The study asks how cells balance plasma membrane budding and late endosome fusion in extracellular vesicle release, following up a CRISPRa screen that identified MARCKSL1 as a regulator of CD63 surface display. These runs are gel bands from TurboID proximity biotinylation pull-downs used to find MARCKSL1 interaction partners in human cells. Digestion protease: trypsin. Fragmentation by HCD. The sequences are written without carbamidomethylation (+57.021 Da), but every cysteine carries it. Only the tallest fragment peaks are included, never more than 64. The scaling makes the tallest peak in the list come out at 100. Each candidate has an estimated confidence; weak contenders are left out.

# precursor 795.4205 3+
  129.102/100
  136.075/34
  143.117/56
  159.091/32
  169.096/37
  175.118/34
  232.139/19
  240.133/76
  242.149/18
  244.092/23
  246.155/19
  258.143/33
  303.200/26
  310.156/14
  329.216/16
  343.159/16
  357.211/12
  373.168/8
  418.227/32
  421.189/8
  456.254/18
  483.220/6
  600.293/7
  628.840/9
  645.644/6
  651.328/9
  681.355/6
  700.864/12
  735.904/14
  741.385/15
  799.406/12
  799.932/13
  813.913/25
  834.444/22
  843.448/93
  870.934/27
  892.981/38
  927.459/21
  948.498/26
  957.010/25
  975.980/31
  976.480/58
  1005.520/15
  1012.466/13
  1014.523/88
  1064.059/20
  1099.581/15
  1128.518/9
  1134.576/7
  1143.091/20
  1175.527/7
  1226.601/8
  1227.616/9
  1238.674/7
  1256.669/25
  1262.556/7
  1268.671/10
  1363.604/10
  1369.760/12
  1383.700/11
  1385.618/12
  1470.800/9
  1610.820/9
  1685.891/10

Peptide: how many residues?
Length: 22 residues.

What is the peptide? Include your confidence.
VSAVDQVSQTISLTRPFHN[Deamidated]GVK, probability 0.99

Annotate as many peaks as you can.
{"y1-H2O": 129.10, "b2-H2O": 169.10, "b3-H2O": 240.13, "int(DQ)": 244.09, "b3": 258.14, "y3": 303.20, "a4": 329.22, "int(VDQ)": 343.16, "b4": 357.21, "int(SAVD)": 373.17, "y4": 418.23, "b6": 600.29, "y11(2+)": 628.84, "b7-H2O": 681.36, "y13(2+)": 735.90, "y7": 799.41, "y14(2+)": 799.93, "y15-H2O(2+)": 834.44, "y15(2+)": 843.45, "y16(2+)": 892.98, "y17-NH3(2+)": 948.50, "y17(2+)": 957.01, "y18-H2O(2+)": 1005.52, "y18(2+)": 1014.52, "y19(2+)": 1064.06, "y20(2+)": 1099.58, "y21-NH3(2+)": 1134.58, "y21(2+)": 1143.09, "y11": 1256.67, "y12": 1369.76, "y13": 1470.80, "y15": 1685.89}

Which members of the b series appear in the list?
b3, b4 and b6.

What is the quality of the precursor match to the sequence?
With a calculated m/z of 795.4238, the error comes to -4.1 ppm.